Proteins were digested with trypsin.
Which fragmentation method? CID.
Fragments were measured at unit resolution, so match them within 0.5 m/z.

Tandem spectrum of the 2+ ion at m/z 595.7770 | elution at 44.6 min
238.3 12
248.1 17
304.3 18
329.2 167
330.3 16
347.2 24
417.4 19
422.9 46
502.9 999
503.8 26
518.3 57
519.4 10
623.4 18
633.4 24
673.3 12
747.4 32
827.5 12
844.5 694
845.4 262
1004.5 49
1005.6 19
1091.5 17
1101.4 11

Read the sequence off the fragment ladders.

Charge 2+ and m/z 595.7770 put the neutral mass of the precursor at 1189.539 Da.

y ladder (C-terminus first), start = water + proton (19.018):
y2 304.3: +285.3 = a gap that could be E + R, or V + W
y3 417.4: +113.1 = L/I
y4 518.3: +100.9 = T
y5 633.4: +115.1 = D
y6 747.4: +114.0 = N
y7 844.5: +97.1 = P
y8 1004.5: +160.0 = C(+57.02)
Whole peptide (MH+) minus the last y ion: 186.0 = a gap that could be W, or A + D, or E + G, or S + V

b series read N-terminus first; origin at a proton (1.007):
b? 347.2: +346.2 = a gap that could be C(+57.02) + W
b? 673.3: +326.1 = possibly Y + Y

Together the steps give [186.0]C[Carbamidomethyl]PNDTL[285.3], with each open stretch written as its mass. Mass does not tell L from I, so L stands for either.

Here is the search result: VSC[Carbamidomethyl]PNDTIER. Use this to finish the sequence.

VS weighs 186.100, for the gap of 186.0.
ER weighs 285.144, for the gap of 285.3.
Its calculated mass is 1189.540 Da, and the precursor gives 1189.539.

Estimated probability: 99%
Assigned peaks: {"304.3": "y2", "417.4": "y3", "518.3": "y4", "633.4": "y5", "747.4": "y6", "844.5": "y7", "422.9": "y7²⁺", "1004.5": "y8", "502.9": "y8²⁺", "347.2": "b3", "673.3": "b6", "329.2": "b3-H2O", "519.4": "y4 13C", "845.4": "y7 13C", "1005.6": "y8 13C"}